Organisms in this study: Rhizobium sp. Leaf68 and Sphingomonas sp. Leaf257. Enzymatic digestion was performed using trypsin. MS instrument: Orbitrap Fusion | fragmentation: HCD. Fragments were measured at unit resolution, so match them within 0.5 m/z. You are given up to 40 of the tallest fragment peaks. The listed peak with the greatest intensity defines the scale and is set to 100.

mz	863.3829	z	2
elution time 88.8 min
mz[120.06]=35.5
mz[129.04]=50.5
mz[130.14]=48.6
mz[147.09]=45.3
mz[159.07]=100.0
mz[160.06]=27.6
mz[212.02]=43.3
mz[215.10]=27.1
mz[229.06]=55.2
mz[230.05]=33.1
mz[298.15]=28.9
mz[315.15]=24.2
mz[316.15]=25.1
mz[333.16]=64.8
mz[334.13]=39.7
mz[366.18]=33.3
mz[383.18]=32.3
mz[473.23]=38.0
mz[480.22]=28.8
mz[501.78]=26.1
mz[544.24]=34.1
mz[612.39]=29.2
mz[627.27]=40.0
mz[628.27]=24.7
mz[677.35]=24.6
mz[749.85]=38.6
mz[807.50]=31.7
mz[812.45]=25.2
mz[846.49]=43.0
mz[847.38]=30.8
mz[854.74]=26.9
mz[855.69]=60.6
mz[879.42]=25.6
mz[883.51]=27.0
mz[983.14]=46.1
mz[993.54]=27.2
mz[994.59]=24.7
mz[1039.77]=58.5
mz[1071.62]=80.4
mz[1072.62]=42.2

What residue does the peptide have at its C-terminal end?
K, that is, lysine.

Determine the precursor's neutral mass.
From (m/z − 1.00728) × 2 we get 1724.751 Da.

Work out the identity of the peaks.
mz,ion
147.09,y1+ +K
333.16,y2+ +W
480.22,y3+ +F
627.27,y4+ +F
879.42,y6+ +HD
993.54,y7+ +N
229.06,b2+ +NN
129.04,y1-H2O+
316.15,y2-NH3+
212.02,b2-NH3+
383.18,b5-NH3+
315.15,a4+ or y2-H2O+
120.06,F immonium
159.07,W immonium

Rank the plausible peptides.
* NNGGGFWNHDFFWK: 99%